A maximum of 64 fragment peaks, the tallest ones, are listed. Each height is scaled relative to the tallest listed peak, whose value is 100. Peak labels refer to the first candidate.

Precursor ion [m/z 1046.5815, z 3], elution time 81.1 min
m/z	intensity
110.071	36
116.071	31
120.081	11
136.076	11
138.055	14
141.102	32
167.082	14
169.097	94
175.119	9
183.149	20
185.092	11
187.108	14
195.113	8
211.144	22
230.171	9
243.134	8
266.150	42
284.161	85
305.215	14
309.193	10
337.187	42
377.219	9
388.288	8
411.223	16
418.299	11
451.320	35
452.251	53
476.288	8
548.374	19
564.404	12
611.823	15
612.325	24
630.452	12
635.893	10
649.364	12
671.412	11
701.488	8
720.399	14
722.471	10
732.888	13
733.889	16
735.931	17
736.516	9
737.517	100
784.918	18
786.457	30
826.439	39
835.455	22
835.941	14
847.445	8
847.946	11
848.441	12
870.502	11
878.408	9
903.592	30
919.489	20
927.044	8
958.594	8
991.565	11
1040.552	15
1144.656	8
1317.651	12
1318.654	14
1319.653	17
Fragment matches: 116.07: y1; 167.08: int(PS-H2O); 169.10: y2-H2O; 183.15: int(LP-CO); 185.09: int(PS); 187.11: y2; 211.14: int(LP); 243.13: int(LE); 266.15: y3-H2O; 284.16: y3; 305.22: tag ion; 337.19: y4-H2O; 411.22: int(PALE); 452.25: y5; 635.89: b7-H3PO4^2; 649.36: b6^2; 671.41: b8-H3PO4^2; 720.40: b8^2; 735.93: b9-H3PO4^2; 737.52: b1; 784.92: b9^2; 786.46: b10-H3PO4^2; 826.44: b10-H2O^2; 870.50: b12-H3PO4^2; 903.59: b3-H3PO4; 919.49: b12^2; 927.04: b13-H3PO4^2; 991.57: b14-H3PO4^2; 1040.55: b14^2
Putative peptide: [TMTpro]-K[TMTpro]PS[Phospho]PAQAAETPALELPLPSVPAPAP (99%)
Elemental formula: C128[13C]14H232N29[15N]4O43P | Intensity explained: 63% | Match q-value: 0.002 | Protein match: Negative elongation factor B (NELFB, Q8WX92) | Position in protein: 555-579 | Taxon: Homo sapiens | Specificity: one end was not made by the enzyme

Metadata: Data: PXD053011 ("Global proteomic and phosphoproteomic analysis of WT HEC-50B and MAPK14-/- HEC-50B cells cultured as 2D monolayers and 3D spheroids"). Organism(s): Homo sapiens. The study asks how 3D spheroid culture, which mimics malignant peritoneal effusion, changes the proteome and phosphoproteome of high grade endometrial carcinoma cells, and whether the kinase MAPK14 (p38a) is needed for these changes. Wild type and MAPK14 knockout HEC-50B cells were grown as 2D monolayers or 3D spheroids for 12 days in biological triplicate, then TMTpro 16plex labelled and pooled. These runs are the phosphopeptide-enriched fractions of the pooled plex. Experimental condition: strain: HEC-50B; material: cells; time: 12 days culture; extract: phosphopeptides (Fe-NTA enrichment); mixed conditions: wild type and MAPK14 knockout, 2D monolayer and 3D spheroid; fraction: 4. For digestion, trypsin was used. Tandem mass spectra were obtained on Orbitrap Exploris 480 by means of HCD fragmentation.